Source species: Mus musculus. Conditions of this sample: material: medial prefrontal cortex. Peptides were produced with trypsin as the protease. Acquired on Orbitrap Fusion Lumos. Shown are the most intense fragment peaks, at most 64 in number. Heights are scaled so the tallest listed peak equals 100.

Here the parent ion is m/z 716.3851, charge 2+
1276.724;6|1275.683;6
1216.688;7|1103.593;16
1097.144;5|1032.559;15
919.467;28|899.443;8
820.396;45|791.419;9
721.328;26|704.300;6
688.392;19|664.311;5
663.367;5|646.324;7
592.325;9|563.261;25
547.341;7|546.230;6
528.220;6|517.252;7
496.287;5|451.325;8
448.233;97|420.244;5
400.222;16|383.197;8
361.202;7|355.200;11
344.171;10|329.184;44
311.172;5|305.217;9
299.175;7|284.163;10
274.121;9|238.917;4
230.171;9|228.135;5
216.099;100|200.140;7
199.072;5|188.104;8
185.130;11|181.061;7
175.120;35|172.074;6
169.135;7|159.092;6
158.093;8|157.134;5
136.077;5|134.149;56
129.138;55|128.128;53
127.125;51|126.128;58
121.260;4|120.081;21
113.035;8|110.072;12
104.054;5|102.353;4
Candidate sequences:
1. TNLALVVGTN(deam)SWR, 0.99
Modified residues: deamidation on N10 | Elemental formula: C63H102N18O20 | Intensity explained: 53% | Bond coverage: 11 of 12 | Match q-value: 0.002 | Protein's organism: Mus musculus | Order taken from the database: T1-N2
Annotated peaks:
1276.724;6 (?)|1275.683;6 (?)
1216.688;7 (y11)|1103.593;16 (y10)
1097.144;5 (?)|1032.559;15 (y9)
919.467;28 (y8)|899.443;8 (?)
820.396;45 (y7)|791.419;9 (?)
721.328;26 (y6)|704.300;6 (y6-NH3)
688.392;19 (?)|664.311;5 (y5)
663.367;5 (?)|646.324;7 (?)
592.325;9 (?)|563.261;25 (y4)
547.341;7 (?)|546.230;6 (y4-NH3)
528.220;6 (?)|517.252;7 (?)
496.287;5 (?)|451.325;8 (?)
448.233;97 (y3)|420.244;5 (?)
400.222;16 (b4)|383.197;8 (b4-NH3)
361.202;7 (y2)|355.200;11 (?)
344.171;10 (y2-NH3)|329.184;44 (b3)
311.172;5 (b3-H2O)|305.217;9 (?)
299.175;7 (internal NLA)|284.163;10 (?)
274.121;9 (internal SW)|238.917;4 (?)
230.171;9 (?)|228.135;5 (internal NL)
216.099;100 (b2)|200.140;7 (internal NL-CO)
199.072;5 (b2-NH3)|188.104;8 (a2)
185.130;11 (internal LA)|181.061;7 (?)
175.120;35 (y1)|172.074;6 (?)
169.135;7 (?)|159.092;6 (immonium W)
158.093;8 (y1-NH3)|157.134;5 (internal LA-CO)
136.077;5 (?)|134.149;56 (?)
129.138;55 (?)|128.128;53 (?)
127.125;51 (?)|126.128;58 (?)
121.260;4 (?)|120.081;21 (?)
113.035;8 (?)|110.072;12 (?)
104.054;5 (?)|102.353;4 (?)